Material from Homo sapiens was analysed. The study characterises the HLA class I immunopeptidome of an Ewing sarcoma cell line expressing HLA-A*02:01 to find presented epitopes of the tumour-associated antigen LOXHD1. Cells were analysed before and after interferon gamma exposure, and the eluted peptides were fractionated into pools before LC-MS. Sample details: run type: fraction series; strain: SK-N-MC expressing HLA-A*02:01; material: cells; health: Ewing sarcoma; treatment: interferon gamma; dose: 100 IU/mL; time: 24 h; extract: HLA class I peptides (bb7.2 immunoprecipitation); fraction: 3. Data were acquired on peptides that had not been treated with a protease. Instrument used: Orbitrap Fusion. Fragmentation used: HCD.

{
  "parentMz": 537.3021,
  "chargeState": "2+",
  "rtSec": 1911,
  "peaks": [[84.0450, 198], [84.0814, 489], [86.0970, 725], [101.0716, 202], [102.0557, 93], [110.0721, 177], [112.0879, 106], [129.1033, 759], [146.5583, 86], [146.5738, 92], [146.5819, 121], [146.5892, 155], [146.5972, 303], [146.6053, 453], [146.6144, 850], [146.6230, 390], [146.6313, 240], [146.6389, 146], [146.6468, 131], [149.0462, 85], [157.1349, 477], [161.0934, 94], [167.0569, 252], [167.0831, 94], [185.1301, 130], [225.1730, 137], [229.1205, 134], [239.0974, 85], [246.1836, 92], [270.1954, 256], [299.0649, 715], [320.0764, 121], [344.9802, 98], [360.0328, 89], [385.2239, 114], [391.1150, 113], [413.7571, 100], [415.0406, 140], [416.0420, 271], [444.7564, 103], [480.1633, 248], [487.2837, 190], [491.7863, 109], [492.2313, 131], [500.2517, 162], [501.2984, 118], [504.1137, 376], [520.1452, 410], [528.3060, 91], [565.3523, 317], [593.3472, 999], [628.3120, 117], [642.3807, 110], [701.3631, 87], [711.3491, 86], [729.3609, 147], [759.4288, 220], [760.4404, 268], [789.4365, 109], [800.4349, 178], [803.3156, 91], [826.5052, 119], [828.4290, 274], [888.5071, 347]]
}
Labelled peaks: 246.1836 = y2 +KV | 270.1954 = b2 +RI | 385.2239 = b3 +D | 500.2517 = b4 +D | 628.3120 = b5 +Q | 729.3609 = b6 +T | 828.4290 = b7 +V | 711.3491 = b6-H2O | 701.3631 = a6 | 800.4349 = a7 | 528.3060 = precursor-H2O++ | 84.0450 = Q-NH3 immonium | 84.0814 = K-NH3 immonium | 86.0970 = L/I immonium | 101.0716 = Q immonium | 112.0879 = R-NH3 immonium
Possible identities:
1. RIDDQTVKV (prob. 90%)
PTMs: none
Calculated mass: 1072.5877 Da
Precursor mass error: +1.8 ppm
Bonds covered: 6 of 8
Organism: Homo sapiens
Precursor neutral mass: 1072.590 Da
Residues whose order the peaks leave open: R1-I2, K8-V9